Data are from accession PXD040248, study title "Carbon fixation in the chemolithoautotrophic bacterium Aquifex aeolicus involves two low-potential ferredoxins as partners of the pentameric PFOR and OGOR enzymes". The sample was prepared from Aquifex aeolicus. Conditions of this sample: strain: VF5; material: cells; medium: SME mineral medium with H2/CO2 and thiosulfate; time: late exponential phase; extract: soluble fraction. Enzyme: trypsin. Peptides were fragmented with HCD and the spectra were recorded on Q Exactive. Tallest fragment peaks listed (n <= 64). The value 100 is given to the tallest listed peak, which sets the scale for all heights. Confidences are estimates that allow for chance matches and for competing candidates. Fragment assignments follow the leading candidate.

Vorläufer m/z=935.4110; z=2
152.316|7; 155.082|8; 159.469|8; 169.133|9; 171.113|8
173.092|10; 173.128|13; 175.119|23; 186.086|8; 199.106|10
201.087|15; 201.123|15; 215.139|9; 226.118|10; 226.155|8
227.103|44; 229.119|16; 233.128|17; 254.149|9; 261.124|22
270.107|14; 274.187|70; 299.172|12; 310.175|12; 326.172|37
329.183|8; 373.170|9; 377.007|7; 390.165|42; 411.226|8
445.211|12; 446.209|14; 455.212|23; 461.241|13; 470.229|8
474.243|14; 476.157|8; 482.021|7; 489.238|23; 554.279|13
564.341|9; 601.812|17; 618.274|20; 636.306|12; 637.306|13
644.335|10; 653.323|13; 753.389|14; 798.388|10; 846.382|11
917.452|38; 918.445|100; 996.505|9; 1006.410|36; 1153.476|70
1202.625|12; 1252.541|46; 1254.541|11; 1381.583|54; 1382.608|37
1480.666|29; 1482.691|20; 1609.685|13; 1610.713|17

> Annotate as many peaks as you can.
m/z 175.119: y1
m/z 233.128: a2
m/z 261.124: b2
m/z 274.187: y2
m/z 326.172: int(PEV)
m/z 390.165: b3
m/z 455.212: int(PEVE)
m/z 461.241: a4
m/z 489.238: b4
m/z 554.279: int(PEVEV)
m/z 618.274: b5
m/z 846.382: y6
m/z 1006.410: y7
m/z 1153.476: y8
m/z 1252.541: y9
m/z 1381.583: y10
m/z 1480.666: y11
m/z 1609.685: y12

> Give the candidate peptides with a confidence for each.
YPEVEVFC(+57.02)YYMDVR
Assignment confidence: 0.99

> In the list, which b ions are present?
b2, b3, b4 and b5.